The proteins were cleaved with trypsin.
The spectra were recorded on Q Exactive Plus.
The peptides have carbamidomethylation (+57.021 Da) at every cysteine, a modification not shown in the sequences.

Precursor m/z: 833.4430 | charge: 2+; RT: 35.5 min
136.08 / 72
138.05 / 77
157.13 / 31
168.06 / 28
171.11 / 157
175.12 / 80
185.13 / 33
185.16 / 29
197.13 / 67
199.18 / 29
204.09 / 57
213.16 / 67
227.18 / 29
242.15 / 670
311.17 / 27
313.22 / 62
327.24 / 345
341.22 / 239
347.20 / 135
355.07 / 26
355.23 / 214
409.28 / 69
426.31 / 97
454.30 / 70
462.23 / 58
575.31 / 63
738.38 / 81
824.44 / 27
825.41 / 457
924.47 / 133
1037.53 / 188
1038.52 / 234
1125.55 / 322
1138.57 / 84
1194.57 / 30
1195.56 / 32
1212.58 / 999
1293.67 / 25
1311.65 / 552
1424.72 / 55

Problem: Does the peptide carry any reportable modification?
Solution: Modifications to report: none.

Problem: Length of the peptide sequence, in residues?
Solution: Residues: 16.

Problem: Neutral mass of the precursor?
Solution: From (m/z − 1.00728) × 2 we get 1664.871 Da.

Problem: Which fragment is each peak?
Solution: y1 +R 175.12, y3 +TA 347.20, y4 +D 462.23, y5 +L 575.31, y6 +Y 738.38, y7 +S 825.41, y8 +V 924.47, y9 +N 1038.52, y10 +S 1125.55, y11 +S 1212.58, y12 +V 1311.65, y13 +I 1424.72, b2 +LG 171.11, b3 +A 242.15, b4 +I 355.23, b5 +V 454.30, y11-H2O 1194.57, y11-NH3 1195.56, a4 327.24, a5 426.31, parent-H2O++ 824.44, int(AI-CO) 157.13, int(AI) 185.13, int(IV-CO) 185.16, int(IV) 213.16, int(GAIV) 341.22, immonium Y 136.08

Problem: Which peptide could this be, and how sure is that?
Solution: LGAIVSSNVSYLDTAR
Posterior probability: 0.99
Other contenders: none found

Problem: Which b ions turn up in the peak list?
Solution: b2, b3, b4 and b5.